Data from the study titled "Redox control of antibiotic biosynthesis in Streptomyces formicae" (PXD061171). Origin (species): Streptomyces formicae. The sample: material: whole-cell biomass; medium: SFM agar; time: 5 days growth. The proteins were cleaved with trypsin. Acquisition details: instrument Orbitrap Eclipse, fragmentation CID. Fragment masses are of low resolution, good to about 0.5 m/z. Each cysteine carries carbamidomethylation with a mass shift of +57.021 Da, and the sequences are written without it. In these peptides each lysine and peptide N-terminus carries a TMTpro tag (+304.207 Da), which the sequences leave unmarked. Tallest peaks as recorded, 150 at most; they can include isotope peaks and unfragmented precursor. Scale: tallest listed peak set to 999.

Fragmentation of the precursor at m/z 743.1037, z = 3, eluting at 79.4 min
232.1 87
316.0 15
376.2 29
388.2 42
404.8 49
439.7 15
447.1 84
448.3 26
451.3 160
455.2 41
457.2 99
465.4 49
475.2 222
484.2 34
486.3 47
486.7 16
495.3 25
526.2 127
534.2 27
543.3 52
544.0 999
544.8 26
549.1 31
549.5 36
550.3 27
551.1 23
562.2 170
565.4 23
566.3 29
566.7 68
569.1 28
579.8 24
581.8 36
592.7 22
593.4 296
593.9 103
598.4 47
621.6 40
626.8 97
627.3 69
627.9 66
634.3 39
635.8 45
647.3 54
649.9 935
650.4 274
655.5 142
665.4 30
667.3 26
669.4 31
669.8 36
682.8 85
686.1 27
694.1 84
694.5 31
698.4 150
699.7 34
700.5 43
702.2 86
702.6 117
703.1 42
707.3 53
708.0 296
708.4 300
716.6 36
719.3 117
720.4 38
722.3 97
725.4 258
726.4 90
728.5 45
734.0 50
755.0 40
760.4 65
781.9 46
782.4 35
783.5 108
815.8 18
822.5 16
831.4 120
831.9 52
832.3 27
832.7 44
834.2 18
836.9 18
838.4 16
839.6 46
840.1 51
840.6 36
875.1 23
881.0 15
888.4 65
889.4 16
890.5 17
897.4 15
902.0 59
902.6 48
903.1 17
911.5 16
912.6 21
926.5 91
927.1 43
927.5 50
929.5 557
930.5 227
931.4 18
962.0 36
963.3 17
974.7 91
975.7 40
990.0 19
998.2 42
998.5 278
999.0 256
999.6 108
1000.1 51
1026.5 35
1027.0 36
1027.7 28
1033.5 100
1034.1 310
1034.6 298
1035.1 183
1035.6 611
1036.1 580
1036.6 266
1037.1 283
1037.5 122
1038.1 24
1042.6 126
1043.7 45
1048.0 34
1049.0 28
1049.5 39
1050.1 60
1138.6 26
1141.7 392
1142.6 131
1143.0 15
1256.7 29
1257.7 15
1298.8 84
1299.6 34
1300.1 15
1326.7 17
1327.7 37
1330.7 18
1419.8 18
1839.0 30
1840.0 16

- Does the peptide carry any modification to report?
  Negative.

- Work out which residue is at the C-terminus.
  R, that is, arginine.

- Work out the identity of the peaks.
  232.1 is y2, 549.1 is y5, 719.3 is y7, 929.5 is y9, 465.4 is y9^2, 1042.6 is y10, 1141.7 is y11, 1256.7 is y12, 1419.8 is y13, 926.5 is y14^2, 376.2 is b1, 544.0 is b4^2, 593.4 is b5^2, 1298.8 is b6, 649.9 is b6^2, 698.4 is b7^2, 755.0 is b8^2, 783.5 is b9^2, 840.1 is b10^2, 998.5 is b13^2, 720.4 is y7 M+1, 930.5 is y9 M+1, 1043.7 is y10 M+1, 1142.6 is y11 M+1, 1257.7 is y12 M+1, 1299.6 is b6 M+1

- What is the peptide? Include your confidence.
  AKYDVLPIGITTDGR - very strong

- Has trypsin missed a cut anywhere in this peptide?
  Yes, 1: after K2.

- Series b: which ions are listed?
  b1, b4, b5, b6, b7, b8, b9, b10 and b13.